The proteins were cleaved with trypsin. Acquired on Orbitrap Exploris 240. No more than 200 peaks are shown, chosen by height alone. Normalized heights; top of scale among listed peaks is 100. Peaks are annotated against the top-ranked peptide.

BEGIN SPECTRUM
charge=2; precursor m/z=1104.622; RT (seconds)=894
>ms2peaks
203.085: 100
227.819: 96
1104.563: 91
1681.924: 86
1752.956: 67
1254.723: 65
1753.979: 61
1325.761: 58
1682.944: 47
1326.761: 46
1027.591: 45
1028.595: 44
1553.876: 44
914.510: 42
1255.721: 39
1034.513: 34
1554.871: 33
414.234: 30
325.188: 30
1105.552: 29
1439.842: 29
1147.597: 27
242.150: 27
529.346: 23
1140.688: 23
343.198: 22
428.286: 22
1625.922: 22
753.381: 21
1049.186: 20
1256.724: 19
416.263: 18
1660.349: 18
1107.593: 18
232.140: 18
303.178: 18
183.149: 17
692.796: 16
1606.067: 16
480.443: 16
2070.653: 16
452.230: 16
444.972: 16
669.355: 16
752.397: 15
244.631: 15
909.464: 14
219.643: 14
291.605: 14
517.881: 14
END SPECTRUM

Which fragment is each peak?
232.140 is y2, 242.150 is int AGL, 303.178 is y3, 325.188 is b4-18, 343.198 is b4, 416.263 is y4, 529.346 is y5, 752.397 is b9-18, 914.510 is y9, 1027.591 is y10, 1028.595 is y10 isotope, 1140.688 is y11, 1254.723 is y12, 1255.721 is y12 isotope, 1256.724 is y12 2nd isotope, 1325.761 is y13, 1326.761 is y13 isotope, 1553.876 is y15, 1554.871 is y15 isotope, 1681.924 is y17, 1752.956 is y18

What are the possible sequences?
LTAGLAGADLANIINEAALLAGR
Assignment confidence: secure, 99%
Could also be: none in contention

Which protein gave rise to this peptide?
ATP-dependent zinc metalloprotease FtsH (hflB, A0A5Z0YIZ8), residues 380 to 402 (shared; other genes: 3).